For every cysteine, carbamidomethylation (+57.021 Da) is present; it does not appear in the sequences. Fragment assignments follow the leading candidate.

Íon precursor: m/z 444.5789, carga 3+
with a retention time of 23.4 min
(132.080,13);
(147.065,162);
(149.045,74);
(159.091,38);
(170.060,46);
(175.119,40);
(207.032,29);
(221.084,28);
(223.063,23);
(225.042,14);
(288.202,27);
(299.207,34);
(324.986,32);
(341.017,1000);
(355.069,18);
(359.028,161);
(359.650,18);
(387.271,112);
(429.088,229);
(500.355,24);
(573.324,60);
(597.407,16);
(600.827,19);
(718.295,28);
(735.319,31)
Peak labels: 175.119 y1, 288.202 y2, 387.271 y3, 500.355 y4, 597.407 y5, 299.207 y5++, 573.324 y9++, 735.319 b5, 718.295 b5-NH3, 359.650 b5-NH3++, 159.091 imm W
Assignment: WYRDNPLVIR (prob. 99%)
Calculated monoisotopic mass: 1330.7146 Da; Mass error: +0.2 ppm; Explained intensity: 19%; Precursor neutral mass: 1330.715 Da; Residues the ladder does not order: Y2-N5

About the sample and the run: Conditions of this sample: material: biological traces on historical clothing; extract: SDS-PAGE single band, trypsin digest. Proteins were subjected to digestion with trypsin. MS used: Orbitrap Astral.